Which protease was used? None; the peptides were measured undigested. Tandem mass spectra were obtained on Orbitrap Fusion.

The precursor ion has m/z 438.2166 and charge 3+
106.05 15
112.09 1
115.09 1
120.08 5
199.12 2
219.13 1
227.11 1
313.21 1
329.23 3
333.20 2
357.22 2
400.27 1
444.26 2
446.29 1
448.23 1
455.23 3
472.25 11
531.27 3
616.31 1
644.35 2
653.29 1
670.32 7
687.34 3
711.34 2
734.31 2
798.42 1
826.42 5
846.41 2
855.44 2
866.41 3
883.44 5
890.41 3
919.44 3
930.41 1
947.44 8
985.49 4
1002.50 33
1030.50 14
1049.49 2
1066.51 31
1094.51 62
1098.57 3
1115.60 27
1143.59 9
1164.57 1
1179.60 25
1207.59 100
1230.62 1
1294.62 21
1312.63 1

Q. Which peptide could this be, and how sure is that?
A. {"RSIDM(+15.99)DRGFLS": "99%"}

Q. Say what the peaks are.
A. y1 (106.05), y2 (219.13), b3 (357.22), b4 (472.25), b6 (734.31), b7 (890.41), b8 (947.44), b9 (1094.51), b10 (1207.59), b2-17 (227.11), b4-17 (455.23), b6-64 (670.32), b7-64 (826.42), b8-64 (883.44), b8-17 (930.41), b9-64 (1030.50), b10-64 (1143.59), a3 (329.23), a4 (444.26), a8 (919.44), a9 (1066.51), a10 (1179.60), parent (1312.63), imm R-17 (112.09), imm F (120.08)

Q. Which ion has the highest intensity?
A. The annotation at m/z 1207.59 is b10, which stands for the first 10 residues (RSIDMDRGFL), charge 1+.

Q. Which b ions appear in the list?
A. b3, b4, b6, b7, b8, b9 and b10.